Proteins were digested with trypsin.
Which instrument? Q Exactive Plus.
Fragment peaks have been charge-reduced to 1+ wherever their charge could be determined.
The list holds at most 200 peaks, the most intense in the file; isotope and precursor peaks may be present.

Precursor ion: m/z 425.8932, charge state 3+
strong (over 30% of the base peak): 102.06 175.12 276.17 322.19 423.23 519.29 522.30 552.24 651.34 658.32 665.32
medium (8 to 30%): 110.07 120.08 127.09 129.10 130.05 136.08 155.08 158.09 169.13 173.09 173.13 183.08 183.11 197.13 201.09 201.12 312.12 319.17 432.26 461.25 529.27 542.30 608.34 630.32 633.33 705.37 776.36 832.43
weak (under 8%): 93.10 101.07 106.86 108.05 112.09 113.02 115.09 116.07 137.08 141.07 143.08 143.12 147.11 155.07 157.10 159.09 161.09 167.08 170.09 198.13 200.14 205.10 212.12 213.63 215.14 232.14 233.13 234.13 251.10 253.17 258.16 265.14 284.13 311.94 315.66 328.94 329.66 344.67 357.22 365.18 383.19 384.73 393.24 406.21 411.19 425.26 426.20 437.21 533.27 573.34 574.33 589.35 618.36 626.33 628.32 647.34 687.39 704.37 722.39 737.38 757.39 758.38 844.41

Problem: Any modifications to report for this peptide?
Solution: Yes, report carbamidomethylation on D4.

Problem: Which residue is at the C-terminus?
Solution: R, that is, arginine.

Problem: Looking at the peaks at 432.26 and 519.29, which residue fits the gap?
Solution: A residue mass of 87.03, that of serine (S), matches the observed gap of 87.03.

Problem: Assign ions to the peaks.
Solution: 519.29 -> y5, 658.32 -> b5, 175.12 -> y1, 102.06 -> imm E, 319.17 -> y3, 529.27 -> b4, 432.26 -> y4, 630.32 -> a5, 158.09 -> y1-NH3, 232.14 -> y2, 357.22 -> b3, 258.16 -> b2, 618.36 -> y6, 329.66 -> b5^2, 265.14 -> b4^2, 112.09 -> imm R-NH3, 844.41 -> b7, 757.39 -> b6

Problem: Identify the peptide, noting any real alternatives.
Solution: TRVD[Carbamidomethyl]EVSLSGR 90%

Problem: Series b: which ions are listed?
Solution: b2, b3, b4, b5, b6 and b7.

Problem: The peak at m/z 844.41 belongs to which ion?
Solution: The peak at m/z 844.41 comes from b7, that is, the first 7 residues (TRVDEVS), charge 1+.